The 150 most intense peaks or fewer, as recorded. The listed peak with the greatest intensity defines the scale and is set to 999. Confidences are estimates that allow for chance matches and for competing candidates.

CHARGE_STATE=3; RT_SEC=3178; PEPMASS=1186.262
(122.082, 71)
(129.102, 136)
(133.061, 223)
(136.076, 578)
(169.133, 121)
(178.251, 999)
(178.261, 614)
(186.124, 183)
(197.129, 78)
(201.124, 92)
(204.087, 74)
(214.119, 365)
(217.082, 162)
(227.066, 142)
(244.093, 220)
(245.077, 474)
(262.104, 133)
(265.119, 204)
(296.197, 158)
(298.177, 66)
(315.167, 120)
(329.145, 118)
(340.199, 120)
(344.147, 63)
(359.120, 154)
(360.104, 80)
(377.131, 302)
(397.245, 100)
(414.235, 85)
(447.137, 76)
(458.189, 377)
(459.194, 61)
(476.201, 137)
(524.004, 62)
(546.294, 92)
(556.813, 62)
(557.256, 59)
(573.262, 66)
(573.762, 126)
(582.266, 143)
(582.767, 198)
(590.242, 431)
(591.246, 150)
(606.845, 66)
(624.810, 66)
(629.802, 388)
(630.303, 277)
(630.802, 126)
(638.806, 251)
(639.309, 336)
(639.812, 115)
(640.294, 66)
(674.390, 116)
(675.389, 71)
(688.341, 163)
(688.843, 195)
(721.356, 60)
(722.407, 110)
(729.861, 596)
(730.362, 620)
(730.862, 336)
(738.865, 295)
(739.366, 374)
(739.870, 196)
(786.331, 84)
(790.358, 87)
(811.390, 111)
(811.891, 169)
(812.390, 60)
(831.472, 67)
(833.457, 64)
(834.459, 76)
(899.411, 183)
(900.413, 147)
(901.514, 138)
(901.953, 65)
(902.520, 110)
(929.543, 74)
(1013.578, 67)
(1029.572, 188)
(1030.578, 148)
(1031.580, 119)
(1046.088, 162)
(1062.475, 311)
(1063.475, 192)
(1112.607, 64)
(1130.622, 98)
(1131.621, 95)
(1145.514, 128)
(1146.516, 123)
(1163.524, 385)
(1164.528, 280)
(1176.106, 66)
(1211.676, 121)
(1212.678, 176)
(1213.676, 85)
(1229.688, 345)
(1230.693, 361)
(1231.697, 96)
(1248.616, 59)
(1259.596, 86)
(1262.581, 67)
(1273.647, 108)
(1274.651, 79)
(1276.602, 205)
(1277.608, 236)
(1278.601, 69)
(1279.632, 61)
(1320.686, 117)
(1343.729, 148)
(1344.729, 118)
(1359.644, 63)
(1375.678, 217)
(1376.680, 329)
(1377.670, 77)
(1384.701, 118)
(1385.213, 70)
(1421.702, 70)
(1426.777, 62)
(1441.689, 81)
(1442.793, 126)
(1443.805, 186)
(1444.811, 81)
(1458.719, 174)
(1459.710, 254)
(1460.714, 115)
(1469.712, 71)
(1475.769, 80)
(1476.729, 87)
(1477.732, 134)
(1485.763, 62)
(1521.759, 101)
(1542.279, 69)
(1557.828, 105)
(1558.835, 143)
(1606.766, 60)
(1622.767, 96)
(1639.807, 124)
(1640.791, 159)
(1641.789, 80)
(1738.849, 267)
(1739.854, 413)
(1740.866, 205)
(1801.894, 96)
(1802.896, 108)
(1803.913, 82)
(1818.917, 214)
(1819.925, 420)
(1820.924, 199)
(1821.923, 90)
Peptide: DEDSPNKLYTLVTYVPVTTFKNLQTVNVDEN
Confidence in the match: secure, 99%
Runners-up: none in contention
Modifications: none
Elemental formula: C158H246N38O55
Calculated monoisotopic mass: 3555.7621 Da
Cleavages seen: 19 of 30
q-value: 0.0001
Protein: Large ribosomal subunit protein eL31 (RPL31, P62899)
Measured neutral mass: 3555.764 Da
Fragment assignments: 133.061 (y1), 136.076 (immonium Y), 169.133 (internal VP-CO), 186.124 (internal VN-CO), 197.129 (internal VP), 201.124 (internal VT), 214.119 (internal VN), 217.082 (a2), 227.066 (b2-H2O), 244.093 (y2-H2O), 245.077 (b2), 262.104 (y2), 265.119 (internal YT), 296.197 (internal VPV), 298.177 (internal PVT), 315.167 (internal TVN), 329.145 (internal NVD), 340.199 (internal PNK), 344.147 (internal VDE), 359.120 (y3-H2O), 360.104 (b3), 377.131 (y3), 397.245 (internal VPVT), 414.235 (internal TVNV), 447.137 (b4), 458.189 (y4-H2O), 459.194 (y4-H2O isotope), 476.201 (y4), 546.294 (internal PVTTF), 573.262 (b10-H2O++), 582.266 (b10++), 582.767 (b10++ isotope), 590.242 (y5), 591.246 (y5 isotope), 629.802 (b11-H2O++), 630.303 (b11-H2O++ isotope), 630.802 (b11-H2O++ 2nd isotope), 638.806 (b11++), 639.309 (b11++ isotope), 639.812 (b11++ 2nd isotope), 674.390 (internal PVTTFK), 675.389 (internal PVTTFK isotope), 688.341 (b12++), 688.843 (b12++ isotope), 729.861 (b13-H2O++), 730.362 (b13-H2O++ isotope), 730.862 (b13-H2O++ 2nd isotope), 738.865 (b13++), 739.366 (b13++ isotope), 739.870 (b13++ 2nd isotope), 786.331 (b7), 790.358 (y7), 811.390 (b14-H2O++), 811.891 (b14-H2O++ isotope), 812.390 (b14-H2O++ 2nd isotope), 899.411 (b8), 900.413 (b8 isotope), 1062.475 (b9), 1063.475 (b9 isotope), 1145.514 (b10-H2O), 1146.516 (b10-H2O isotope), 1163.524 (b10), 1164.528 (b10 isotope), 1248.616 (a11), 1273.647 (y11), 1274.651 (y11 isotope), 1276.602 (b11), 1277.608 (b11 isotope), 1278.601 (b11 2nd isotope), 1320.686 (y23-H2O++), 1375.678 (b12), 1376.680 (b12 isotope), 1458.719 (b13-H2O), 1459.710 (b13-H2O isotope), 1460.714 (b13-H2O 2nd isotope), 1475.769 (b26-NH3++), 1476.729 (b13), 1477.732 (b13 isotope), 1521.759 (y13), 1622.767 (b14-NH3), 1738.849 (b15), 1739.854 (b15 isotope), 1740.866 (b15 2nd isotope), 1801.894 (y16-NH3), 1802.896 (y16-NH3 isotope), 1803.913 (y16-NH3 2nd isotope), 1818.917 (y16), 1819.925 (y16 isotope), 1820.924 (y16 2nd isotope), 1821.923 (y16 3rd isotope)

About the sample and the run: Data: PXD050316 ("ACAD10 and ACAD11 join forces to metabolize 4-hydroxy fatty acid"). The sample derives from Homo sapiens. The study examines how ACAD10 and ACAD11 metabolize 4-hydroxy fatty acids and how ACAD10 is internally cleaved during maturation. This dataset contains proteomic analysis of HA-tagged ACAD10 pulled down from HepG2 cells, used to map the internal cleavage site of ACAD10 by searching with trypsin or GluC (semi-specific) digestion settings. Experimental condition: material: cell lysate affinity pull-down; extract: anti-HA pull-down. Digestion of the proteins employed Glu-C. The measurements used Orbitrap Fusion Lumos as the mass spectrometer and HCD for fragmentation.